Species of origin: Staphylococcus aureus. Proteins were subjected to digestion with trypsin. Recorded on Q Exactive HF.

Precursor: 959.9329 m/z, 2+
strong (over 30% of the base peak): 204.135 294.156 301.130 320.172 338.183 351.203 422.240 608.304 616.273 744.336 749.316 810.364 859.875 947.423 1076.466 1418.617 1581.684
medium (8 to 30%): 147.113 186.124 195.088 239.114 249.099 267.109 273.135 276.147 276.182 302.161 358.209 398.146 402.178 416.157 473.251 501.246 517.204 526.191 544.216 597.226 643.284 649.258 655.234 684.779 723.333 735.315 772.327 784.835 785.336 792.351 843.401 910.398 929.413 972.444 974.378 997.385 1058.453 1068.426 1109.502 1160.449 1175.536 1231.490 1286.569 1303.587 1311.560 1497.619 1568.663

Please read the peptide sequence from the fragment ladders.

For precursor m/z 959.9329 and charge 2+: neutral mass 1917.851 Da.

y ladder, starting at 19.018 for water plus a proton, read from the C-terminus:
y1 147.113: +128.095 = K
y2 204.135: +57.022 = G
y3 351.203: +147.068 = F
y4 422.240: +71.037 = A
y(n) 608.304: +186.064 = possibly W, or A + D, or E + G (order not shown)
y(n) 723.333: +115.029 = D
y(n) 810.364: +87.031 = S
y(n) 947.423: +137.059 = H
y(n) 1076.466: +129.043 = E
y(n) 1175.536: +99.070 = V
y(n) 1303.587: +128.051 = Q
y(n) 1418.617: +115.030 = D
y(n) 1581.684: +163.067 = Y
Last y -> MH+ (whole peptide): 337.17 = an unresolved gap

Reading the b ions from the N-terminus, with a proton (1.007) as the start:
b(n) 338.183: +337.176 = an unresolved gap
b(n) 501.246: +163.063 = Y
b(n) 616.273: +115.027 = D
b(n) 744.336: +128.063 = Q
b(n) 843.401: +99.065 = V
b(n) 972.444: +129.043 = E
b(n) 1109.502: +137.058 = H
b(n) 1311.560: +202.058 = possibly A + M, or D + S (order not shown)
b(n) 1497.619: +186.059 = possibly A + D, or E + G (order not shown)
b(n) 1568.663: +71.044 = A
Difference between MH+ less water and the last b ion: 332.18 = an unresolved gap

Reading, N- to C-terminus: {337.176}YDQVEHSD{186.059}AFGK (unresolved stretches are given as masses).

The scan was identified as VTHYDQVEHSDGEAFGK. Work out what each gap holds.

VTH weighs 337.175, for the gap of 337.176.
GE weighs 186.064, for the gap of 186.059.
The peptide's calculated mass is 1917.849 Da.

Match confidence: 99%
Peak annotations: {"338.18": "b3", "204.14": "y2", "351.20": "y3", "320.17": "b3-H2O", "608.30": "y6", "422.24": "y4", "810.36": "y8", "947.42": "y9", "744.34": "b6", "1418.62": "y13", "616.27": "b5", "301.13": "internal HY", "859.88": "y15^2+", "1581.68": "y14", "1076.47": "y10", "749.32": "b13^2+", "972.44": "b8", "273.14": "internal HY-CO", "239.11": "internal TH", "416.16": "internal HYD", "843.40": "b7", "147.11": "y1", "473.25": "a4", "186.12": "y2-H2O", "785.34": "b14^2+ isotope", "723.33": "y7", "1286.57": "y12-NH3", "784.84": "b14^2+", "501.25": "b4", "1175.54": "y11", "910.40": "y16^2+", "1058.45": "y10-H2O", "1497.62": "b13", "517.20": "internal THYD", "267.11": "internal EH", "1109.50": "b9", "1303.59": "y12", "544.22": "internal HYDQ", "929.41": "y9-H2O", "249.10": "internal EH-H2O", "1311.56": "b11", "402.18": "internal THY", "1568.66": "b14", "792.35": "y8-H2O"}